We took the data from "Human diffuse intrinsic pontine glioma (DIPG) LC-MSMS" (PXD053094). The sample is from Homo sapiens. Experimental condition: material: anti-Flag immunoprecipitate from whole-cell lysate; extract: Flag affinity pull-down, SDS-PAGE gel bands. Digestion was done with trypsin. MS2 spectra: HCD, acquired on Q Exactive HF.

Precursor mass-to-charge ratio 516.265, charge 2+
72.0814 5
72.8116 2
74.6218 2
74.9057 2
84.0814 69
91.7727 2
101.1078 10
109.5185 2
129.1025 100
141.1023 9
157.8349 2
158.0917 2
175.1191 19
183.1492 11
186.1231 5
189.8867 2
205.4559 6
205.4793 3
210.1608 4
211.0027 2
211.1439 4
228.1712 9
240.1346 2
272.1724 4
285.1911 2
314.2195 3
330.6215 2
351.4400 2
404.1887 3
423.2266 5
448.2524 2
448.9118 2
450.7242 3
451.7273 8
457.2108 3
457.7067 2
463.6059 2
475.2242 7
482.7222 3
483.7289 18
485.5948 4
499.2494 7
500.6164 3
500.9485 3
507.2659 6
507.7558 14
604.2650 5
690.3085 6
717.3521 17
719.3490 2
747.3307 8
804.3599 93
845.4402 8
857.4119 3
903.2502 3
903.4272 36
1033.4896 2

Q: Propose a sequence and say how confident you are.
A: KVGGGGTAGGDR, 99%

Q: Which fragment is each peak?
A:
72.0814  imm. V
84.0814  imm. K-NH3
101.1078  a1
158.0917  y1-NH3
175.1191  y1
210.1608  b2-H2O
211.1439  b2-NH3
228.1712  b2
285.1911  b3
404.1887  y4
457.2108  y5-H2O
475.2242  y5
507.2659  p-H2O++
507.7558  p-NH3++
690.3085  y8
747.3307  y9
804.3599  y10
857.4119  b11
903.4272  y11

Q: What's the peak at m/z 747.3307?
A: At m/z 747.3307: y9, corresponding to the last 9 residues (GGGTAGGDR), charge 1+.